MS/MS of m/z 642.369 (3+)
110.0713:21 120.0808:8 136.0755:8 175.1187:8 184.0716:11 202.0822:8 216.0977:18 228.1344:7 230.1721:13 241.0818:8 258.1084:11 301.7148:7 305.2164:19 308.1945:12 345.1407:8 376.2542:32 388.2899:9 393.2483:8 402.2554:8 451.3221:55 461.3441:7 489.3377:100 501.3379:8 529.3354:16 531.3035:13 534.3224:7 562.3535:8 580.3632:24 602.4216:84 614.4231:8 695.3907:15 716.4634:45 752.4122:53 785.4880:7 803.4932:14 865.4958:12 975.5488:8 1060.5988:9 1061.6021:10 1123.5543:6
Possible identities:
  [+304.2071]-ALINSQELGDEK[+304.2071] [99%]
Elemental formula: C71[13C]14H143N17[15N]4O28 | Theoretical neutral mass: 1924.0763 Da | Neutral mass: 1924.085 Da | Order not fixed by the main ion series: Q6-E7
Peaks accounted for: 451.32 = y1, 580.36 = y2, 695.39 = y3, 752.41 = y4, 865.50 = y5, 376.25 = b1, 489.34 = b2, 602.42 = b3, 716.46 = b4, 803.49 = b5, 1060.60 = b7, 562.35 = y2-H2O, 785.49 = b5-H2O, 461.34 = a2, 184.07 = int NS-H2O, 202.08 = int NS, 216.10 = int SQ, 228.13 = int IN, 258.11 = int QE, 345.14 = int SQE, 305.22 = cleaved tag, 1061.60 = b7 M+1

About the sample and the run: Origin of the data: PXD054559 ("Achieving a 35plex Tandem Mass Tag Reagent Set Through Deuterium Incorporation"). Sample species: Homo sapiens. Experimental condition: material: cells. Digested with trypsin. Fragmentation type: HCD.